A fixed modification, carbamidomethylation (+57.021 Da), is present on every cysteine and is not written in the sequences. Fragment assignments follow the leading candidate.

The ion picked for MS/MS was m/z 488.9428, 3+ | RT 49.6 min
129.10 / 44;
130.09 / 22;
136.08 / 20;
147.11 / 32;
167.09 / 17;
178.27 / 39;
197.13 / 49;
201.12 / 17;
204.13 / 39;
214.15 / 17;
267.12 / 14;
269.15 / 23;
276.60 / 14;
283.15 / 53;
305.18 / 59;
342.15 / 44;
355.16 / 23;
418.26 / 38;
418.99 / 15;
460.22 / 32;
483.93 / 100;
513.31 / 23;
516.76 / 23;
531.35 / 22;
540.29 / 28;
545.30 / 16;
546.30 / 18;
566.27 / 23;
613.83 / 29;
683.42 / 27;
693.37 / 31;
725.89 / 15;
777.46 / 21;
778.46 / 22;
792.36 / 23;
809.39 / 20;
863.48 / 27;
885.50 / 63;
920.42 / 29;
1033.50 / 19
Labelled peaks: y4 = 540.29, y7-NH3 = 863.48, y9-NH3(2+) = 546.30, a2 = 201.12
Peptide: DLKVENILLHDR
Certainty: about even
Measured neutral mass: 1463.807 Da

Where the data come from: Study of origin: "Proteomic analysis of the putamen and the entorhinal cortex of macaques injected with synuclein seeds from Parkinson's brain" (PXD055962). Recorded for this sample: organism: Papio (baboon). The proteins had been digested by trypsin. Instrument = Orbitrap Fusion Lumos; fragmentation = HCD.